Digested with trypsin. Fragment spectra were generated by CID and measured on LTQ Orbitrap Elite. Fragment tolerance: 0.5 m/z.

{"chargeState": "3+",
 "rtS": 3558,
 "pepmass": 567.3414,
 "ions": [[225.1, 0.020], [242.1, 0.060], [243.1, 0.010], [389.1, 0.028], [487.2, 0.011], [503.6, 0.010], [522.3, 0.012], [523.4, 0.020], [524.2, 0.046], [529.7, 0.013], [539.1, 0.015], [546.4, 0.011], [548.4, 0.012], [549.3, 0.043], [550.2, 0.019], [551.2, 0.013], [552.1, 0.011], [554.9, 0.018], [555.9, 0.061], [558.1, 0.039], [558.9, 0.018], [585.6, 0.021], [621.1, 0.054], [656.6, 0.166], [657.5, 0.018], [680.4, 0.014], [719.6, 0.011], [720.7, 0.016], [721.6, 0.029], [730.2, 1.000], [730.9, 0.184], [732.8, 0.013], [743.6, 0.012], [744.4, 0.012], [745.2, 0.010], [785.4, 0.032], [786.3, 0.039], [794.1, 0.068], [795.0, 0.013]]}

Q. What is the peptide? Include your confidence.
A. IQFAATNPIKEVLKK [99%]

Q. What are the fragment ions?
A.
242.1,b2+
389.1,b3+
585.6,y10++
621.1,y11++
656.6,y12++
730.2,y13++
794.1,y14++

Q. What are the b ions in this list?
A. b2 and b3.

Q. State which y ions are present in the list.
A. y10, y11, y12, y13 and y14.

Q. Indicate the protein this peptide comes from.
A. Magnesium-transporting ATPase, P-type 1 (mgtA_1, A0AAX3GZ15), residues 27 to 41 (not unique: other genes encoding it, 2).

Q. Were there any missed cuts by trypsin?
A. It contains 2, located after K10 and K14.